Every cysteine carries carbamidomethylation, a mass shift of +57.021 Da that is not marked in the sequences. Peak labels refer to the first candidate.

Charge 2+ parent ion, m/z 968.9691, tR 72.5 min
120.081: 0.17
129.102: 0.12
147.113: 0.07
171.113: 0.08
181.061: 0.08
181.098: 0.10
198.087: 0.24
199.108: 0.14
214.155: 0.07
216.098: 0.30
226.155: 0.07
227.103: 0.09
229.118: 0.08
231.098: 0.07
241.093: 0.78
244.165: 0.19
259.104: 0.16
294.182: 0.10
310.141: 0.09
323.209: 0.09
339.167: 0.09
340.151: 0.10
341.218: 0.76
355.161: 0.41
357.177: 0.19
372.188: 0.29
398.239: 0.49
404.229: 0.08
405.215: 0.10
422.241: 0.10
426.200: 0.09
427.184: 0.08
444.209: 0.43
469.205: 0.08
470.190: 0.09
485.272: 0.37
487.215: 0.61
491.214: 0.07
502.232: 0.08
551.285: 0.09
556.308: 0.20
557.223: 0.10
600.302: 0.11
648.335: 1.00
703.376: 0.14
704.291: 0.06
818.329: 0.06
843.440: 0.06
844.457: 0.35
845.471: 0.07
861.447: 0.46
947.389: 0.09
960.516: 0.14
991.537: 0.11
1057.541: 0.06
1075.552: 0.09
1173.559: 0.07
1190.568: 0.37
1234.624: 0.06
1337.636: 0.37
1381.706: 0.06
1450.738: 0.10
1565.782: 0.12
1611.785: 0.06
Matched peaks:
| m/z | ion |
|---|---|
| 147.11 | y1 |
| 244.17 | y2 |
| 341.22 | y3 |
| 398.24 | y4 |
| 485.27 | y5 |
| 556.31 | y6 |
| 703.38 | y7 |
| 861.45 | y9 |
| 960.52 | y10 |
| 1190.57 | y12 |
| 1337.64 | y13 |
| 259.10 | b2 |
| 372.19 | b3 |
| 487.22 | b4 |
| 600.30 | b5 |
| 129.10 | y1-H2O |
| 226.16 | y2-H2O |
| 323.21 | y3-H2O |
| 843.44 | y9-H2O |
| 241.09 | b2-H2O |
| 355.16 | b3-NH3 |
| 469.21 | b4-H2O |
| 470.19 | b4-NH3 |
| 198.09 | internal ASG-H2O |
| 216.10 | internal ASG |
| 229.12 | internal LD |
| 339.17 | internal SGPP |
| 357.18 | internal QLD |
| 405.22 | internal VGTF |
| 491.21 | internal DLFD |
| 120.08 | F immonium |
Suggested sequence: [Carbamyl]-SQLDLFDDVGTFASGPPK
Confidence in the match: secure
Competing matches: none
Modifications: carbamylation on the N-terminus
Molecular formula: C86H129N21O30
Theoretical neutral mass: 1935.9214 Da
Precursor error: +1.1 ppm
Backbone bonds with an ion: 14 of 17
Protein match: ADP-ribosylation factor GTPase-activating protein 2 (ARFGAP2, Q8N6H7)
Organism: Homo sapiens
Measured neutral mass: 1935.924 Da
Order not shown by the fragments: S1-Q2, G10-T11

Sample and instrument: The material is from Homo sapiens. The sample: clinical group: histologically normal; time: adult; material: monocytes; extract: basic reversed-phase peptide fractionation; method: basic reversed-phase fractionation, LTQ Orbitrap Elite; fraction: 14. The sample was digested using trypsin. MS/MS fragmentation: HCD.